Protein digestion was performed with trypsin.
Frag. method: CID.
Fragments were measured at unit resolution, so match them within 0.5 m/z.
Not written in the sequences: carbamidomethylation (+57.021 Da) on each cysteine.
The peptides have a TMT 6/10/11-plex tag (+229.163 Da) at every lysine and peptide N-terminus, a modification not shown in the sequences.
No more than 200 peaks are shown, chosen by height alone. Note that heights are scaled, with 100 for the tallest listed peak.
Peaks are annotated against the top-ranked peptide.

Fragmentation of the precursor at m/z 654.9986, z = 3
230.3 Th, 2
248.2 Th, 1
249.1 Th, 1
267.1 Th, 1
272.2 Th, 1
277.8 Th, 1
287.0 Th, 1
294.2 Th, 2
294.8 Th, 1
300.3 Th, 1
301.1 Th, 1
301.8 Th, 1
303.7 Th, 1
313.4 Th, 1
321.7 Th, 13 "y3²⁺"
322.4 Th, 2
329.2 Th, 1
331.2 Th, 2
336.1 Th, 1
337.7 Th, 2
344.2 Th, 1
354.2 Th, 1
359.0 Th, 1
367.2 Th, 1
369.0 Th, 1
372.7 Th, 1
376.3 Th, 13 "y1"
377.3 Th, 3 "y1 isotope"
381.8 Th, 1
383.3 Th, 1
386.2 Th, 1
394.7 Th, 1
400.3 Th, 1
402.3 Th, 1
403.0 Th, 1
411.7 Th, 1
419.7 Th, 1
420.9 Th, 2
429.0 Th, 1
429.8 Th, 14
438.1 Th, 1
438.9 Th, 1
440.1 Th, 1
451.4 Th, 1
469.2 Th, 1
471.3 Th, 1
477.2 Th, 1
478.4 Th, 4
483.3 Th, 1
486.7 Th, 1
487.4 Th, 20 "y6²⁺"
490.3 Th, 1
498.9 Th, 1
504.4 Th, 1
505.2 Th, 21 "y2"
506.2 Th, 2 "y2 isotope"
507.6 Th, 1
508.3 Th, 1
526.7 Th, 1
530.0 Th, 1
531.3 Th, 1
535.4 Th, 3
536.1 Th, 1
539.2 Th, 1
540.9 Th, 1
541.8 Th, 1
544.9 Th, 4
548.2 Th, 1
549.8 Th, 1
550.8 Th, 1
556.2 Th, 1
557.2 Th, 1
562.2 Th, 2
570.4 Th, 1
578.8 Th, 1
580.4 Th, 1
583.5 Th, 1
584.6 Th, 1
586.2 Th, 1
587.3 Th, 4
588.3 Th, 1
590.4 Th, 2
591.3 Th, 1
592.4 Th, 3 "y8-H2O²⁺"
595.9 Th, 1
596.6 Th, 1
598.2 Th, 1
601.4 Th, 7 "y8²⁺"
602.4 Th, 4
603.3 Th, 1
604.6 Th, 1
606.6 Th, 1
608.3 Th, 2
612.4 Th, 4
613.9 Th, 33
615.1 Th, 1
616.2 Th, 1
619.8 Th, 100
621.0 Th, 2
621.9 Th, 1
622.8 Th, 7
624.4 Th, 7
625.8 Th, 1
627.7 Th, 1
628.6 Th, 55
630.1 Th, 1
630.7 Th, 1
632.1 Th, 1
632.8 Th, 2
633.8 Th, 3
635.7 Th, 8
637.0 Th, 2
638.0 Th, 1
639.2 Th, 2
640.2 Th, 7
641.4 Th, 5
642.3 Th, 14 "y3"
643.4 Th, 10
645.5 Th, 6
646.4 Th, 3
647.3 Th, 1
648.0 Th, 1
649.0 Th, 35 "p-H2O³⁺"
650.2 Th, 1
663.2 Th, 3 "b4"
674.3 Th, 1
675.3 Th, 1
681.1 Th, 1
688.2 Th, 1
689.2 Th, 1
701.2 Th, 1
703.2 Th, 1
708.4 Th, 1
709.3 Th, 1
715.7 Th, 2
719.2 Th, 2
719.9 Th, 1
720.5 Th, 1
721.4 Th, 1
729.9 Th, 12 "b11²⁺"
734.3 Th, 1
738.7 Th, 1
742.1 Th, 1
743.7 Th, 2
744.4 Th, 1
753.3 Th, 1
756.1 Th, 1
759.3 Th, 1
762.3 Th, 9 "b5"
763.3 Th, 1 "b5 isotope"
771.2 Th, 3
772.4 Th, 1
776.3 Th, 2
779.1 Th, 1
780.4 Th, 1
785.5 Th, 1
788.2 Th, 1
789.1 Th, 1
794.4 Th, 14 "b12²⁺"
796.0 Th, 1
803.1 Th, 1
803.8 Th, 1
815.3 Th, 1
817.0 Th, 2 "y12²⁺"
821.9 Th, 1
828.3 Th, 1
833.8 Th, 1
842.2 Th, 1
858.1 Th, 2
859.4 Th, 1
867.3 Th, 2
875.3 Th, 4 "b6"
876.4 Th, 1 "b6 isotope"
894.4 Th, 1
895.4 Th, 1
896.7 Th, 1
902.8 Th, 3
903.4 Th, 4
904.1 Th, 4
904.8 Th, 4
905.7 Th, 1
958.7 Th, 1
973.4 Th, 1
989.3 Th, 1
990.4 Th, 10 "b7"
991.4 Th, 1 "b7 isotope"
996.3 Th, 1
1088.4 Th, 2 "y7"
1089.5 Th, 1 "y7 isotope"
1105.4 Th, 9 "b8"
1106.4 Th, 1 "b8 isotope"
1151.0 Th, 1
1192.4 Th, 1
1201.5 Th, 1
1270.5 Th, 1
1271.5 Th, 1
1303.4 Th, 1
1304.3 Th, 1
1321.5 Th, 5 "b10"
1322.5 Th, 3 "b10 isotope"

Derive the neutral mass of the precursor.
1961.974 Da, which is the difference m/z − 1.00728 multiplied by 3.

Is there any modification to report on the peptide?
None.

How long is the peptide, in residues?
13 residues in total.

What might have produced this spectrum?
TACTVLDDSEHEK (99%)

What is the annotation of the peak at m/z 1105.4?
m/z 1105.4 = b8; the first 8 residues (TACTVLDD), charge 1+.